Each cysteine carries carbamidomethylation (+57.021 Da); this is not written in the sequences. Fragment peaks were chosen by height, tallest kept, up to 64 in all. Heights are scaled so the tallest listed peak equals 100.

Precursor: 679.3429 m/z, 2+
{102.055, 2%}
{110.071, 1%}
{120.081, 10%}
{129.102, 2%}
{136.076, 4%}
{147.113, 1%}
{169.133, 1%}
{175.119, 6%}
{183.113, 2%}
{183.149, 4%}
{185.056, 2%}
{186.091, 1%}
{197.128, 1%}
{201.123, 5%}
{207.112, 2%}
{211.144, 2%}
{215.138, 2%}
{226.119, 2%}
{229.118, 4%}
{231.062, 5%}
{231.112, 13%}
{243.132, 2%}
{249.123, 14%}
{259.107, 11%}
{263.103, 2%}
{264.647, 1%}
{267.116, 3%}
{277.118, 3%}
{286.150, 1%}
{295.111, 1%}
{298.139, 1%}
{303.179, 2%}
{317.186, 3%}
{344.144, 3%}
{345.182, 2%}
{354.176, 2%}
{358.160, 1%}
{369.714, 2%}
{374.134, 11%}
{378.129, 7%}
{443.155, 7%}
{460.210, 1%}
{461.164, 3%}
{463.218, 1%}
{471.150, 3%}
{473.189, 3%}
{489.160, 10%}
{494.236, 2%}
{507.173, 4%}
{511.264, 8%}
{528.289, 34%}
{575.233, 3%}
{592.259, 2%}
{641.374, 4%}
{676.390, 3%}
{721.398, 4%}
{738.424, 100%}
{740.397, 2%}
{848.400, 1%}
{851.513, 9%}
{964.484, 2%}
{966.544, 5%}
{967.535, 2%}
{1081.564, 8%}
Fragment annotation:
y1 +R	175.12
y2 +Q	303.18
y4 +PQ	528.29
y5 +L	641.37
y6 +P	738.42
y6^2+	369.71
y7 +L	851.51
y8 +D	966.54
y9 +D	1081.56
b2 +EF	277.12
b4 +DD	507.17
y2-NH3	286.15
y4-NH3	511.26
y6-NH3	721.40
b2-H2O	259.11
b3-H2O	374.13
b4-H2O	489.16
a1	102.06
a2	249.12
int LP-CO	183.15
int DL-CO	201.12
int LP	211.14
int PQ	226.12
int DL	229.12
int DD	231.06
int FD	263.10
int DDL	344.14
int PQQ	354.18
int FDD	378.13
imm F	120.08
Ranked matches:
1. EFDDLPLPQQR, probability 99%
Elemental formula: C60H92N16O20
Calculated mass: 1356.6674 Da
Error: +2.8 ppm
Share of listed intensity explained: 77%
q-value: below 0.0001
Protein: Calcium-transporting ATPase (atp2a1, Q642Z0)
Location: 657-667
Stretches of unproven order: E1-F2, P8-Q9

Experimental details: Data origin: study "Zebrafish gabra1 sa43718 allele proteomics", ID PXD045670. The material is from Danio rerio. The sample: material: whole brain homogenate. Proteins were cut into peptides with trypsin. The data come from Q Exactive.